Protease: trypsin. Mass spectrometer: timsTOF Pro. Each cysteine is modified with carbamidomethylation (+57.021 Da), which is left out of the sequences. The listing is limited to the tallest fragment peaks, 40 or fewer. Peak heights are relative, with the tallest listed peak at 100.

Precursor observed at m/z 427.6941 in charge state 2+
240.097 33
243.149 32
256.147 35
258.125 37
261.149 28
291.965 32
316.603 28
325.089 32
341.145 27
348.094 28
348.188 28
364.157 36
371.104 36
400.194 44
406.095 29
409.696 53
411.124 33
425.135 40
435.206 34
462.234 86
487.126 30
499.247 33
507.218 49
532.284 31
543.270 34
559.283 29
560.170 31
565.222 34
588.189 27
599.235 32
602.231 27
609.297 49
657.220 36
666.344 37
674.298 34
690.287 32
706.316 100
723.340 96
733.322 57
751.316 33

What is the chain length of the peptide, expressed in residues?
Residue count: 7.

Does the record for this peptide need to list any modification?
The answer is no.

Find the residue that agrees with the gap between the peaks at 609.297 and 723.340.
The gap is 114.043, which matches asparagine (N), residue mass 114.043.

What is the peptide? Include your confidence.
- MNFNSNK | secure, 99%

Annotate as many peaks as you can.
y6-NH3 (706.316) | y6 (723.340) | y4 (462.234) | y5 (609.297) | y3 (348.188)

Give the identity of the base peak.
It is y6-NH3 at m/z 706.316: the last 6 residues (NFNSNK), charge 1+ after loss of ammonia.

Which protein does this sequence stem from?
Sensor histidine kinase (BKM63_11260, A0A1J7CKW2), residues 1 to 7.

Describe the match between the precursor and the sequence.
-1.9 ppm, based on a calculated m/z of 427.6949.

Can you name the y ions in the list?
y3, y4, y5 and y6.